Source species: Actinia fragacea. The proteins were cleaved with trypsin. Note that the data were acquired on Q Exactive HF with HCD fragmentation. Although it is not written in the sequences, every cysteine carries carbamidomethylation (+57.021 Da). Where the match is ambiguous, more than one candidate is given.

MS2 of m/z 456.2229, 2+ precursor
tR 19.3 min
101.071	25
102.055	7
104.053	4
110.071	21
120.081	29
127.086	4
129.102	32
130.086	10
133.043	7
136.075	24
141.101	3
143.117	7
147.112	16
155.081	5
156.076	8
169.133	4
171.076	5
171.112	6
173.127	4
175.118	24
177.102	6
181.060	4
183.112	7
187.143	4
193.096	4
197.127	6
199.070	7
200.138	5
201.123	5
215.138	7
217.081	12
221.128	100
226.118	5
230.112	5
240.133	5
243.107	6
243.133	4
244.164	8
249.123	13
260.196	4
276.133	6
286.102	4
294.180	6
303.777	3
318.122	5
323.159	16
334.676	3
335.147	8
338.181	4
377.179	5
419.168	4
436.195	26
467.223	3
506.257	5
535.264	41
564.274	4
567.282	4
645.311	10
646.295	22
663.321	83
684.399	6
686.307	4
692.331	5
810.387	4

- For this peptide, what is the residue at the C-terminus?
  R (arginine).

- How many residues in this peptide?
  Number of residues: 7.

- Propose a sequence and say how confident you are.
  TFQVTCR
P(correct): 99%

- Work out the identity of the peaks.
  y1+ +R (175.118); y2+ +C (335.147); y3+ +T (436.195); y4+ +V (535.264); y5+ +Q (663.321); y6+ +F (810.387); b2+ +TF (249.123); b3+ +Q (377.179); y2-NH3+ (318.122); y3-NH3+ (419.168); y5-H2O+ (645.311); y5-NH3+ (646.295); y5-H2O++ (323.159); a2+ (221.128); int VT-CO (173.127); int VT-H2O (183.112); int VT (201.123); int FQ (276.133); imm. Q (101.071); imm. F (120.081); imm. C(cam) (133.043)